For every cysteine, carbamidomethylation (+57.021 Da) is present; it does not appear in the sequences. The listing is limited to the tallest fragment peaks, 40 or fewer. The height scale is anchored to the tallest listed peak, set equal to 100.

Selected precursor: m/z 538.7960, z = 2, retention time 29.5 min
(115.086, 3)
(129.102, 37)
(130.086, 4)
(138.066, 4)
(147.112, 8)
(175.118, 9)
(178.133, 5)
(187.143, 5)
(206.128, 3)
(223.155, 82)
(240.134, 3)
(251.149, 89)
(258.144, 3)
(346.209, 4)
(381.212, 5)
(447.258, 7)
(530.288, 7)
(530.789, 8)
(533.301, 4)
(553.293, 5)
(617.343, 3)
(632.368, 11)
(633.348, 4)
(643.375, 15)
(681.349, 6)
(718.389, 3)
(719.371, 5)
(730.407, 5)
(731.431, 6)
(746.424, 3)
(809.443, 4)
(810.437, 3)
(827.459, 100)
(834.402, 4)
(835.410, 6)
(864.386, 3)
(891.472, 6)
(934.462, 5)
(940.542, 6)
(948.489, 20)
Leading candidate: KGCVVTISGR - firm
PTMs: only the fixed ones
Chemical formula: C44H81N15O14S
Protein's organism: Cricetulus griseus
Order not shown by the fragments: T6-G9
Fragment ions:
m/z 175.118: y1
m/z 533.301: y5
m/z 632.368: y6
m/z 731.431: y7
m/z 891.472: y8
m/z 948.489: y9
m/z 240.134: ISG-H2O internal
m/z 258.144: ISG internal

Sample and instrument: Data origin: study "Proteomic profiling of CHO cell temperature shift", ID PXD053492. Organism(s): Cricetulus griseus. Enzyme used for proteolysis: trypsin. Instrument: Orbitrap Eclipse; fragmentation: HCD.